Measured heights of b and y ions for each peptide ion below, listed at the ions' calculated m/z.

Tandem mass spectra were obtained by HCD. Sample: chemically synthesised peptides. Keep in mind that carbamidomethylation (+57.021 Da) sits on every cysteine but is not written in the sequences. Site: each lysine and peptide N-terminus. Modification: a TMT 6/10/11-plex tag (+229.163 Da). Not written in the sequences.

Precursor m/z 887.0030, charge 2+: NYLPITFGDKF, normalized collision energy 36
(344.213; 47)(b1) (507.276; 100)(b2) (523.344; 60)(y2) (620.361; 85)(b3) (638.371; 6)(y3) (695.393; 21)(y4)
(717.413; 6)(b4) (804.464; 4)(b10²⁺) (830.497; 12)(b5) (842.461; 18)(y5) (931.545; 6)(b6) (943.509; 28)(y6)
(1056.593; 6)(y7) (1078.613; 3)(b7) (1135.635; 6)(b8) (1153.646; 78)(y8) (1250.662; 8)(b9) (1266.729; 10)(y9)
(1429.793; 6)(y10)

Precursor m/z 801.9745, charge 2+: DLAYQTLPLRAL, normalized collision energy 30
(345.197; 85)(b1) (359.240; 11)(y3) (458.281; 55)(b2) (529.318; 55)(b3) (569.377; 59)(y5) (682.461; 17)(y6)
(692.382; 33)(b4) (700.909; 100)(b10²⁺) (736.427; 55)(b11²⁺) (783.509; 25)(y7) (820.440; 30)(b5) (911.567; 31)(y8)
(921.488; 39)(b6) (1034.572; 75)(b7) (1074.631; 47)(y9) (1145.668; 38)(y10) (1244.709; 9)(b9) (1258.752; 47)(y11)

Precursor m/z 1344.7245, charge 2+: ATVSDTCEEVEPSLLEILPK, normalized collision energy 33
(301.207; 5)(b1) (376.276; 8)(y1) (402.255; 7)(b2) (473.328; 100)(y2) (501.323; 9)(b3) (586.413; 23)(y3)
(588.355; 4)(b4) (699.497; 7)(y4) (703.382; 20)(b5) (804.430; 5)(b6) (828.539; 6)(y5) (941.623; 4)(y6)
(964.461; 4)(b7) (1054.707; 1)(y7) (1093.503; 6)(b8) (1222.546; 14)(b9) (1238.792; 15)(y9) (1321.614; 14)(b10)
(1367.835; 4)(y10) (1450.657; 29)(b11) (1466.903; 2)(y11) (1595.946; 1)(y12) (1634.742; 1)(b13)

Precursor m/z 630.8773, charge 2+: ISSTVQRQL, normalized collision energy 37
(260.160; 9)(y2) (343.254; 64)(b1) (416.262; 9)(y3) (430.286; 18)(b2) (501.301; 100)(b7²⁺) (517.318; 18)(b3)
(544.320; 9)(y4) (565.330; 27)(b8²⁺) (618.366; 82)(b4) (717.434; 73)(b5) (831.468; 18)(y7) (845.493; 36)(b6)
(918.500; 91)(y8)

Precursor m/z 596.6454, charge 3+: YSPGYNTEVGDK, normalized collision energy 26
(376.276; 17)(y1) (439.245; 2)(y6²⁺) (480.266; 40)(b2) (491.303; 15)(y2) (548.324; 100)(y3) (634.340; 10)(b4)
(647.393; 66)(y4) (654.835; 14)(y10²⁺) (776.435; 20)(y5) (797.403; 14)(b5) (877.483; 11)(y6) (911.446; 9)(b6)
(991.526; 6)(y7) (1012.494; 3)(b7)

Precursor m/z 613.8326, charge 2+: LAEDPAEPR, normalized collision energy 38
(175.119; 15)(y1) (272.172; 100)(y2) (343.254; 15)(b1) (414.291; 7)(b2) (543.334; 7)(b3) (569.304; 55)(y5)
(658.361; 40)(b4) (826.451; 3)(b6) (884.411; 1)(y8) (955.493; 4)(b7)

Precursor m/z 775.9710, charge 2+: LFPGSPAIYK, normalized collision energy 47
(343.254; 100)(b1) (376.276; 30)(y1) (490.323; 30)(b2) (539.339; 29)(y2) (587.375; 2)(b3) (644.397; 5)(b4)
(652.423; 9)(y3) (723.460; 3)(y4) (731.429; 5)(b5) (820.513; 7)(y5) (899.519; 2)(b7) (907.545; 1)(y6)
(964.567; 1)(y7) (1061.619; 2)(y8)

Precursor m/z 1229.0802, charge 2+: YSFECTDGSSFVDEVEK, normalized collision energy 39
(376.276; 100)(y1) (393.234; 68)(b1) (480.266; 62)(b2) (505.318; 56)(y2) (604.387; 35)(y3) (627.334; 33)(b3)
(733.429; 76)(y4) (756.377; 55)(b4) (848.456; 37)(y5) (916.407; 19)(b5) (947.525; 15)(y6) (989.451; 6)(y15²⁺)
(1017.455; 10)(b6) (1094.593; 10)(y7) (1132.482; 57)(b7) (1181.625; 10)(y8) (1189.503; 9)(b8) (1268.657; 5)(y9)
(1276.535; 11)(b9) (1325.679; 28)(y10) (1363.567; 8)(b10) (1440.706; 5)(y11) (1510.636; 6)(b11) (1609.704; 4)(b12)
(1724.731; 5)(b13)

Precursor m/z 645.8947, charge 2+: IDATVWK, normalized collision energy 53
(343.254; 31)(b1) (376.276; 35)(y1) (458.281; 100)(b2) (529.318; 37)(b3) (562.355; 17)(y2) (630.366; 22)(b4)
(661.423; 3)(y3) (729.434; 2)(b5) (762.471; 1)(y4)

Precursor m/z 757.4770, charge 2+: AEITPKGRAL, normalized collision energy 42
(203.139; 3)(y2) (301.207; 47)(b1) (359.240; 4)(y3) (416.262; 10)(y4) (430.250; 100)(b2) (435.790; 6)(y6²⁺)
(486.314; 7)(y7²⁺) (542.856; 8)(y8²⁺) (543.334; 40)(b3) (549.850; 7)(b6²⁺) (578.361; 5)(b7²⁺) (644.382; 37)(b4)
(656.411; 21)(b8²⁺) (691.930; 6)(b9²⁺) (773.519; 3)(y5) (870.572; 37)(y6) (971.620; 20)(y7) (1084.704; 28)(y8)
(1213.747; 26)(y9)

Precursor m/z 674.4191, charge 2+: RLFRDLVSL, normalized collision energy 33
(132.102; 2)(y1) (219.134; 12)(y2) (386.271; 19)(b1) (401.766; 20)(b4²⁺) (459.280; 100)(b5²⁺) (515.822; 14)(b6²⁺)
(565.356; 24)(b7²⁺) (608.872; 26)(b8²⁺) (802.525; 2)(b4) (849.483; 5)(y7) (962.567; 16)(y8)

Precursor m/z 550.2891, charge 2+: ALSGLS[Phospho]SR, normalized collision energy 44
(175.119; 100)(y1) (262.151; 40)(y2) (301.207; 90)(b1) (414.291; 52)(b2) (558.345; 93)(b4) (671.429; 13)(b5)

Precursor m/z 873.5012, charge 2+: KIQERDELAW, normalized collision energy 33
(205.097; 17)(y1) (276.134; 11)(y2) (557.361; 22)(b5²⁺) (587.428; 31)(b1) (614.874; 100)(b6²⁺) (679.396; 98)(b7²⁺)
(700.512; 10)(b2) (735.938; 71)(b8²⁺) (771.456; 100)(b9²⁺) (789.389; 34)(y6) (828.571; 8)(b3) (918.432; 4)(y7)
(957.613; 16)(b4) (1046.490; 8)(y8) (1159.574; 20)(y9)

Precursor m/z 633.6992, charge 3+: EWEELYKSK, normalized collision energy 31
(359.213; 70)(b1) (376.276; 22)(y1) (410.786; 23)(y3²⁺) (463.308; 41)(y2) (492.318; 33)(y4²⁺) (545.292; 17)(b2)
(548.860; 73)(y5²⁺) (613.381; 56)(y6²⁺) (674.335; 34)(b3) (677.903; 37)(y7²⁺) (718.895; 41)(b7²⁺) (762.411; 17)(b8²⁺)
(770.942; 100)(y8²⁺) (803.377; 42)(b4) (820.566; 14)(y3) (916.461; 19)(b5) (983.629; 9)(y4) (1079.525; 11)(b6)
(1096.713; 3)(y5) (1225.756; 2)(y6)